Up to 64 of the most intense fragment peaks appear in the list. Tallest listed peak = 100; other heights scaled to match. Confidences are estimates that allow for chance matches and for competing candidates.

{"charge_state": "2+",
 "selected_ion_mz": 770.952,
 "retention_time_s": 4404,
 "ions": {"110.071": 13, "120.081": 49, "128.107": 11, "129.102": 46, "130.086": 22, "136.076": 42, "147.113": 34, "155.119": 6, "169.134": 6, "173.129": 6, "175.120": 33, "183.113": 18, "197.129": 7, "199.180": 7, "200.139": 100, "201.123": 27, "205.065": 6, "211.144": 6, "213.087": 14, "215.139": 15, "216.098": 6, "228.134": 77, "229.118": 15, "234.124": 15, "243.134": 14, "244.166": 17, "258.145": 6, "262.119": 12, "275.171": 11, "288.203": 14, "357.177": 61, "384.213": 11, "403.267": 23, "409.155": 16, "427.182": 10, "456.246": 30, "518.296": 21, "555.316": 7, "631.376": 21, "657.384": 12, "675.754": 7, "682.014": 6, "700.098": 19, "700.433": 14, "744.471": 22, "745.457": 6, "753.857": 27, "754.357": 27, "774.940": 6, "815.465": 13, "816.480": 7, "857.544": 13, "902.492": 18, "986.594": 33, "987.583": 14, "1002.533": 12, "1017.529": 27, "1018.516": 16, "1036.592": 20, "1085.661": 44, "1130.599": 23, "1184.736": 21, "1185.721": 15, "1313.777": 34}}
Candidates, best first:
1. NIEVVELLLDKGAK, firm
PTMs: none | Matched intensity: 54% | Backbone bonds with an ion: 11 of 13 | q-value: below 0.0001 | Measured neutral mass: 1539.889 Da | Order not shown by the fragments: N1-I2, G12-A13
Matched peaks:
a(2)	200.14
b(2)	228.13
b(3)	357.18
y(1)-H2O	129.10
y(10)	1085.66
y(12)	1313.78
y(1)	147.11
y(9)	986.59
b(4)	456.25
y(2)-NH3	201.12
y(4)	403.27
y(7)	744.47
y(1)-NH3	130.09
y(5)	518.30
y(6)	631.38
y(11)	1184.74
EV internal	229.12
IE-CO internal	215.14
IE internal	243.13
y(8)	857.54
y(12)++	657.38
y(3)	275.17
b(5)	555.32
y(3)-NH3	258.15

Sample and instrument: Species in the dataset: Homo sapiens and Mus musculus. Protease for the digest: trypsin. The peptide ions were fragmented by HCD; the mass spectrometer was Q Exactive.